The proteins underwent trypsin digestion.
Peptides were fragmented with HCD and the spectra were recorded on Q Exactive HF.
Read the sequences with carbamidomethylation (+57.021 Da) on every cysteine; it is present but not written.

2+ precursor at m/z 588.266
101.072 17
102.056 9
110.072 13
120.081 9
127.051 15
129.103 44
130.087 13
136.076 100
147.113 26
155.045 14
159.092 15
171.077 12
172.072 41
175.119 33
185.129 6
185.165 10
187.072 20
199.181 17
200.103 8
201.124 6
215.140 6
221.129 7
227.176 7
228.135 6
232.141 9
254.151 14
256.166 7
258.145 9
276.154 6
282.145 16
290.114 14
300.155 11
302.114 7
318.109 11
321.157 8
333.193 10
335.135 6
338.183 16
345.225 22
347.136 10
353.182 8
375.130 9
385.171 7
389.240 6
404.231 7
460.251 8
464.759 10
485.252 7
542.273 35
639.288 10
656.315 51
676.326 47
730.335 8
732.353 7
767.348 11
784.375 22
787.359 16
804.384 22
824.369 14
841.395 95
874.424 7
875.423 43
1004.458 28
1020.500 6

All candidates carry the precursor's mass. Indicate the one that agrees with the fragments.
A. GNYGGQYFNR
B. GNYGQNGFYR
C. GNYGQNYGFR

GNYGQNGFYR (B).

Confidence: 99%
Interpreted peaks: 175.119 (y1) | 338.183 (y2) | 485.252 (y3) | 542.273 (y4) | 656.315 (y5) | 784.375 (y6) | 841.395 (y7) | 1004.458 (y8) | 172.072 (b2) | 335.135 (b3) | 321.157 (y2-NH3) | 639.288 (y5-NH3) | 767.348 (y6-NH3) | 824.369 (y7-NH3) | 155.045 (b2-NH3) | 318.109 (b3-NH3) | 375.130 (b4-NH3) | 101.072 (imm(Q)) | 120.081 (imm(F)) | 136.076 (imm(Y))
Probable second peptide in the scan: EGIAQSEDIGR (2+, m/z 587.79): 187.072 (b2) | 232.141 (y2) | 300.155 (b3) | 345.225 (y3) | 460.251 (y4) | 676.326 (y6) | 804.384 (y7) | 875.423 (y8)